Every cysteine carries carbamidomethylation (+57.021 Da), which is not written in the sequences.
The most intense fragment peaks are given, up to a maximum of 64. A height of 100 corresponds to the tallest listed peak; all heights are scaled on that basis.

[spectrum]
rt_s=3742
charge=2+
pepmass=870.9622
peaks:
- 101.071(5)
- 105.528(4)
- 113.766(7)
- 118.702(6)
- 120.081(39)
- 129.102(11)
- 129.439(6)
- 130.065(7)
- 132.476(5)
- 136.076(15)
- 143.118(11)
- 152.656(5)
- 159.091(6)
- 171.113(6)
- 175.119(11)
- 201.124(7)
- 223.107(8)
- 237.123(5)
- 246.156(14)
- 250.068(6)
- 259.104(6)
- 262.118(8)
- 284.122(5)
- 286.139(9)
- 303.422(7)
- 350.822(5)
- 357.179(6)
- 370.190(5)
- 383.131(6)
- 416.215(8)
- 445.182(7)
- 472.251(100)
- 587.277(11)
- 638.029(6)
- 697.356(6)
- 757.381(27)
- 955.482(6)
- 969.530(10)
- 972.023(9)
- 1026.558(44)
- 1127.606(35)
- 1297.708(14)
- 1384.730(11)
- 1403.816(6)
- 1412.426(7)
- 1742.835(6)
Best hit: GLDASGLTGVIGIDPEAR, very high
Mods: none
Molecular formula: C74H125N21O27
Mass error: +2.6 ppm
Share of listed intensity explained: 57%
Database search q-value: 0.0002
Precursor neutral mass: 1739.910 Da
Stretches of unproven order: G1-L2, G6-L7, V10-I11, G12-I13, P15-E16
Labelled peaks:
a2	143.12
b2	171.11
y1	175.12
y2	246.16
b3	286.14
b4	357.18
y4	472.25
y5	587.28
b8-H2O	697.36
y7	757.38
y9	969.53
y10	1026.56
y11	1127.61
y13	1297.71
y14	1384.73

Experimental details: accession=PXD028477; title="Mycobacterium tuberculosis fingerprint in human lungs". The study's record names Homo sapiens and Mycobacterium tuberculosis H37Rv. Proteins were cut into peptides with trypsin. The experiment used Q Exactive HF-X as its mass spectrometer.